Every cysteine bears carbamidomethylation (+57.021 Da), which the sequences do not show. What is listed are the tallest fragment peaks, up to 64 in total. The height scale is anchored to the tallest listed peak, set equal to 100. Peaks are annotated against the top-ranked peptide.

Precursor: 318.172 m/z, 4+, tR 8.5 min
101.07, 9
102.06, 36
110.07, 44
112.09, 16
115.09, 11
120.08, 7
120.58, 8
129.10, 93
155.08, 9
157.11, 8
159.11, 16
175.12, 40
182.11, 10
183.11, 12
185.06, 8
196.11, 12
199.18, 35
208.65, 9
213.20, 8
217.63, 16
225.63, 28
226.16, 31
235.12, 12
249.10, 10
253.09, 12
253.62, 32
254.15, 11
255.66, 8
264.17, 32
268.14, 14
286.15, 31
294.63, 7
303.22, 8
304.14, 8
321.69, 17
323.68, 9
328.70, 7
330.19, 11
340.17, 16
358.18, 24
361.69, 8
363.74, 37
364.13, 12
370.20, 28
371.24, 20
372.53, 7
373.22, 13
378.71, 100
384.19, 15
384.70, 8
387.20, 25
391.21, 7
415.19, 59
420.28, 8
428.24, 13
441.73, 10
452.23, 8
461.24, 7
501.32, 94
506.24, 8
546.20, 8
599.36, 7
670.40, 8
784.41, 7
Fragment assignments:
175.12: y1 +R
371.24: y3 +PV
264.17: y4(2+) +R
321.69: y5(2+) +D
378.71: y6(2+) +N
428.24: y7(2+) +V
286.15: b2 +RE
415.19: b3 +E
157.11: y1-H2O
255.66: y4-NH3(2+)
370.20: y6-NH3(2+)
268.14: b2-H2O
387.20: a3
102.06: immonium E
112.09: immonium R-NH3
Putative peptide: REEVNDRPVR
Match probability: 0.99
Formula: C51H88N20O18; Cleavages seen: 7 of 9; Protein: Protein PRRC2C (PRRC2C, Q9Y520); Protein positions: 1002-1011; Taxon: Homo sapiens; Observed mass: 1268.659 Da; Residues the ladder does not order: R1-E2, P8-V9

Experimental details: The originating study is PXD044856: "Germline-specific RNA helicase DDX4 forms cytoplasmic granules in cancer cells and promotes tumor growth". The material is from Homo sapiens. Sample conditions: treatment: anti-DDX4 immunoprecipitation; extract: immunoprecipitate. Enzyme used for proteolysis: trypsin. For these measurements the instrument was LTQ Orbitrap Elite and fragmentation was done by HCD.